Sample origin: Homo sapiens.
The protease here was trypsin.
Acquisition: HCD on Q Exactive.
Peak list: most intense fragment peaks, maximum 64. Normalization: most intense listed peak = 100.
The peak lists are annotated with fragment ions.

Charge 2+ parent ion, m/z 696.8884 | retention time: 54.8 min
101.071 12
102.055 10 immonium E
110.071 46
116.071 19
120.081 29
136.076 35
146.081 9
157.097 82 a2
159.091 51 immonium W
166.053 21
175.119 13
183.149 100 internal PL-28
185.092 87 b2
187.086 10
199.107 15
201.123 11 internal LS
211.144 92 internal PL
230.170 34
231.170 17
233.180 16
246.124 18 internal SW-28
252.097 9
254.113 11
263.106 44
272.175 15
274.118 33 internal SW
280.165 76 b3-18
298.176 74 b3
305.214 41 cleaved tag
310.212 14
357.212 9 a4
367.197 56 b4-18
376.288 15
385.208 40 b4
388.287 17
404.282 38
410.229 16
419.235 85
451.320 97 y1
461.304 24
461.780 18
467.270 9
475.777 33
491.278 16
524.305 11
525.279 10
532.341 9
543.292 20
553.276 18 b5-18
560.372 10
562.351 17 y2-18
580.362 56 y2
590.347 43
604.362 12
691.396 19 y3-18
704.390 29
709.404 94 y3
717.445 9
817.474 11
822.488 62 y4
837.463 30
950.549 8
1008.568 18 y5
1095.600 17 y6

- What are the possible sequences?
  SPLSWIEEK[TMTpro]
How sure: 99%